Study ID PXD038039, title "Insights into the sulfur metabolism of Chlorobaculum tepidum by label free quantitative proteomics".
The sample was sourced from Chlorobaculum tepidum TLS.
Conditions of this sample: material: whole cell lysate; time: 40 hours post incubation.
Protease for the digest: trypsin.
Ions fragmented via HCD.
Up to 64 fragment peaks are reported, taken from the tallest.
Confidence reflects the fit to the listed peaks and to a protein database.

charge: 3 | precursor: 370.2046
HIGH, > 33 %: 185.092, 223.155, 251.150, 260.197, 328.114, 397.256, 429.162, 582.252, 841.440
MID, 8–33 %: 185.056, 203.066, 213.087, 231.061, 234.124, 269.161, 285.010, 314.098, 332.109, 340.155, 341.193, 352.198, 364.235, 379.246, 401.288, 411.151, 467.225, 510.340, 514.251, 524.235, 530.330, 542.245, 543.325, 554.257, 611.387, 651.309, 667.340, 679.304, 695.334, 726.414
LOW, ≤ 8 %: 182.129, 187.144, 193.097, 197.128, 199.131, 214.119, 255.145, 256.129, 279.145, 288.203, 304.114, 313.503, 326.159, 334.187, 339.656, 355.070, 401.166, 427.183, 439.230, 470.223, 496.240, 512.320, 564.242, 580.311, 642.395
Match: GLPDDTIHLK, probability 99%
Mods: none
Formula: C49H81N13O16
Mass error: -0.4 ppm
Backbone bonds with an ion: 7 of 9
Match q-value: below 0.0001
Source protein: Glutamate synthase [NADPH] large chain (gltB, Q8KFC6)
Protein positions: 1296-1305
Protein's organism: Chlorobaculum tepidum
Residues the ladder does not order: G1-L2, L9-K10
Fragment matches: y3++ (199.131); y2 (260.197); y8+++ (313.503); y3-H2O (379.246); y3 (397.256); y4 (510.340); y5 (611.387); y6 (726.414); y7 (841.440)